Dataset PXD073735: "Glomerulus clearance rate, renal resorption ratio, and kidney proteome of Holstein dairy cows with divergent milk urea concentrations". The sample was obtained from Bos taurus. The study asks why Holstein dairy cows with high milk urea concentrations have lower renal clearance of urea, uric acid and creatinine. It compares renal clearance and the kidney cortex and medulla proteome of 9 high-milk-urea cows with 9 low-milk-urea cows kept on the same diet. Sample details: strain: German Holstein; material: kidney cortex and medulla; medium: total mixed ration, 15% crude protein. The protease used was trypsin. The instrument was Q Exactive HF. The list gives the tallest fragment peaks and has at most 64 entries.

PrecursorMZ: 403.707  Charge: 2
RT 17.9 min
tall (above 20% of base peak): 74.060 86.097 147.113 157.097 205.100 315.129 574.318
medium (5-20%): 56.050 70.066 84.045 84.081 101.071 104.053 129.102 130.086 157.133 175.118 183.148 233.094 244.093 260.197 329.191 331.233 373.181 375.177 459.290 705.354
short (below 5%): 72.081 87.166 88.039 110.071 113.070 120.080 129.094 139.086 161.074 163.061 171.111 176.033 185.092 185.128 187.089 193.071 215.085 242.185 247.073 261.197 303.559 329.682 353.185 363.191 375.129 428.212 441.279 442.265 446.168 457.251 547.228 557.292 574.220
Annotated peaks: 147.113 y1 +K; 260.197 y2 +L; 331.233 y3 +A; 459.290 y4 +Q; 574.318 y5 +D; 705.354 y6 +M; 353.185 y6^2; 233.094 b2 +TM; 547.228 b5 +DQA; 129.102 y1-18; 130.086 y1-17; 242.185 y2-18; 441.279 y4-18; 442.265 y4-17; 557.292 y5-17; 215.085 b2-18; 74.060 a1; 205.100 a2; 157.133 internal AL-28; 185.128 internal AL; 244.093 internal DQ; 247.073 internal MD; 315.129 internal DQA; 428.212 internal DQAL; 446.168 internal MDQA; 84.045 imm(Q-17); 84.081 imm(K-17); 86.097 imm(L/I); 88.039 imm(D); 101.071 imm(Q); 104.053 imm(M)
Best match: TMDQALK, 99%
Theoretical neutral mass: 805.4004 Da; Matched intensity: 67%; Cleavages seen: 6 of 6; Residues whose order the peaks leave open: none